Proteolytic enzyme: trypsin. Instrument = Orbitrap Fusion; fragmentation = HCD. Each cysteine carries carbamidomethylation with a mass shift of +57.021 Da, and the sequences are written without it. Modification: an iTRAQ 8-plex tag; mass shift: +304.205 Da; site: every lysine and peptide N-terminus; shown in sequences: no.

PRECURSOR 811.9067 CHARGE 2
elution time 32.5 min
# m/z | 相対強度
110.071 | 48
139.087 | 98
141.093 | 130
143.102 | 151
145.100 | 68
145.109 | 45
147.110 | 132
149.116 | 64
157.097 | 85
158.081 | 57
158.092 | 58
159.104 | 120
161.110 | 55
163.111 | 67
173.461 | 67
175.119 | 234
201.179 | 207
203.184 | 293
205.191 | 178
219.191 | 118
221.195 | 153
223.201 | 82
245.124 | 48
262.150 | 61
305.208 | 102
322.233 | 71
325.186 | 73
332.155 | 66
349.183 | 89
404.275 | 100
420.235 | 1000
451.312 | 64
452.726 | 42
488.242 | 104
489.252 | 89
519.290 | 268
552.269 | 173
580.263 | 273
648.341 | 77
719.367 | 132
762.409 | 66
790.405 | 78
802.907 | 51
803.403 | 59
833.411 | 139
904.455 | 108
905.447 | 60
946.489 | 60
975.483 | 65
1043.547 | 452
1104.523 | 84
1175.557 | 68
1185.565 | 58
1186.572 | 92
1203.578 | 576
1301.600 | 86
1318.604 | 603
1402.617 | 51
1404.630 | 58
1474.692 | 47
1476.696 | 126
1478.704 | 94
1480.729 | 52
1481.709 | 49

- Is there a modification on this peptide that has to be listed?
  Modifications to report: none.

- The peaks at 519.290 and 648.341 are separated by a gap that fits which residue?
  The residue matching the gap of 129.051 is glutamate (E), residue mass 129.043.

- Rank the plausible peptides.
  * DCPLNAEAVSSR (confidence 0.99)

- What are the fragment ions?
  420.235 is b1 | 1203.578 is y11 | 1043.547 is y10 | 580.263 is b2 | 519.290 is y5 | 175.119 is y1 | 552.269 is a2 | 833.411 is y8 | 719.367 is y7 | 904.455 is b5 | 1186.572 is y11-NH3 | 349.183 is y3 | 1104.523 is b7 | 790.405 is b4 | 648.341 is y6 | 325.186 is internal-PLN | 1175.557 is b8 | 332.155 is y3-NH3 | 762.409 is a4 | 975.483 is b6 | 262.150 is y2 | 946.489 is y9 | 803.403 is prec-NH3²⁺ | 1185.565 is y11-H2O | 158.092 is y1-NH3 | 802.907 is prec-H2O²⁺ | 245.124 is y2-NH3

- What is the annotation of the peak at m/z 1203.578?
  The ion y11 gives the peak at m/z 1203.578; it corresponds to the last 11 residues (CPLNAEAVSSR), charge 1+.

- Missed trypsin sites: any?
  No missed sites.